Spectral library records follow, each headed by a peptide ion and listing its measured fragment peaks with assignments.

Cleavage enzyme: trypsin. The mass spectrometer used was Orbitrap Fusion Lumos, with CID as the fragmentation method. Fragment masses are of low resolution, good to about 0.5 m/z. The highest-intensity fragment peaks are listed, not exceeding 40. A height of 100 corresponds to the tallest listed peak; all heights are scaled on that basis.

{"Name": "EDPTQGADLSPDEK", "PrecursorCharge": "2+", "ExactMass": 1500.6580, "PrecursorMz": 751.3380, "data": {"357.2": 10, "367.2": 25, "385.2": 10, "488.2": [23, "y4"], "530.2": [22, "y10++"], "537.3": 35, "548.4": 10, "553.4": 13, "575.3": [19, "y5"], "587.2": 11, "600.4": 9, "618.3": 59, "629.2": 24, "656.2": 9, "681.4": [9, "b7-H2O"], "688.2": [11, "y6"], "689.3": 10, "693.1": 13, "693.9": 10, "699.6": 18, "701.6": 9, "702.8": 15, "707.8": 13, "711.3": 11, "715.1": 14, "728.8": 11, "729.9": 12, "732.2": 10, "733.4": 100, "734.4": 22, "738.2": 18, "740.9": 13, "741.8": 13, "742.6": [35, "p-H2O++"], "803.4": [24, "y7"], "927.4": [12, "b9"], "931.4": [20, "y9"], "932.3": [13, "y9 M+1"], "1014.5": [16, "b10"], "1015.4": [12, "b10 M+1"]}}
Assignment confidence: firm